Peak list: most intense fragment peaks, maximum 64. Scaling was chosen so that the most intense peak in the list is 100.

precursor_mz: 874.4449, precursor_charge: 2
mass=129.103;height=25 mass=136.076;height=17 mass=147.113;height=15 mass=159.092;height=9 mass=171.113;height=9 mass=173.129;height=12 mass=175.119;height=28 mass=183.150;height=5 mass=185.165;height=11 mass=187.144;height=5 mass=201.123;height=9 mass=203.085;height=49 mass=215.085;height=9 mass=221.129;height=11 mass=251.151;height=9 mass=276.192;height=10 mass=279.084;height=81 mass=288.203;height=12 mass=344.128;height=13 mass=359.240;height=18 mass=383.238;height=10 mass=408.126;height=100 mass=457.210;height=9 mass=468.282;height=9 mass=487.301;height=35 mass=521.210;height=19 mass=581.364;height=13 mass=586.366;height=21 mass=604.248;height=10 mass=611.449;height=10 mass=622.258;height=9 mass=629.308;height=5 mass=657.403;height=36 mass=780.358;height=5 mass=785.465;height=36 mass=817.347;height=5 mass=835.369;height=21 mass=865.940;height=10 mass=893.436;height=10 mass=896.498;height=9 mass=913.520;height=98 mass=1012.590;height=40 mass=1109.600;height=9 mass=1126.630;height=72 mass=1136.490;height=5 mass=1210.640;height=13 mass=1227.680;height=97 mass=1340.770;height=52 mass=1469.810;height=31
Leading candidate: M(ox)MELTNVQQAVQALR
Certainty: 55%
Runners-up: MM(ox)ELTNVQQAVQALR, 45%
Organism: Mus musculus
Labelled peaks (first sequence):
mass=129.103;height=25 [n/a] mass=136.076;height=17 [n/a] mass=147.113;height=15 [n/a] mass=159.092;height=9 [n/a] mass=171.113;height=9 [int(AV)] mass=173.129;height=12 [n/a] mass=175.119;height=28 [y1] mass=183.150;height=5 [n/a] mass=185.165;height=11 [n/a] mass=187.144;height=5 [n/a] mass=201.123;height=9 [n/a] mass=203.085;height=49 [n/a] mass=215.085;height=9 [b2-CH4SO] mass=221.129;height=11 [n/a] mass=251.151;height=9 [n/a] mass=276.192;height=10 [n/a] mass=279.084;height=81 [b2] mass=288.203;height=12 [y2] mass=344.128;height=13 [b3-CH4SO] mass=359.240;height=18 [y3] mass=383.238;height=10 [n/a] mass=408.126;height=100 [b3] mass=457.210;height=9 [b4-CH4SO] mass=468.282;height=9 [n/a] mass=487.301;height=35 [y4] mass=521.210;height=19 [b4] mass=581.364;height=13 [n/a] mass=586.366;height=21 [y5] mass=604.248;height=10 [b5-H2O] mass=611.449;height=10 [n/a] mass=622.258;height=9 [b5] mass=629.308;height=5 [n/a] mass=657.403;height=36 [y6] mass=780.358;height=5 [n/a] mass=785.465;height=36 [y7] mass=817.347;height=5 [n/a] mass=835.369;height=21 [b7] mass=865.940;height=10 [parent-NH3^2+] mass=893.436;height=10 [n/a] mass=896.498;height=9 [y8-NH3] mass=913.520;height=98 [y8] mass=1012.590;height=40 [y9] mass=1109.600;height=9 [y10-NH3] mass=1126.630;height=72 [y10] mass=1136.490;height=5 [n/a] mass=1210.640;height=13 [n/a] mass=1227.680;height=97 [y11] mass=1340.770;height=52 [y12] mass=1469.810;height=31 [y13]

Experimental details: The sample material stems from Mus musculus. Proteolytic enzyme: trypsin. Mass spectrometer used: Q Exactive.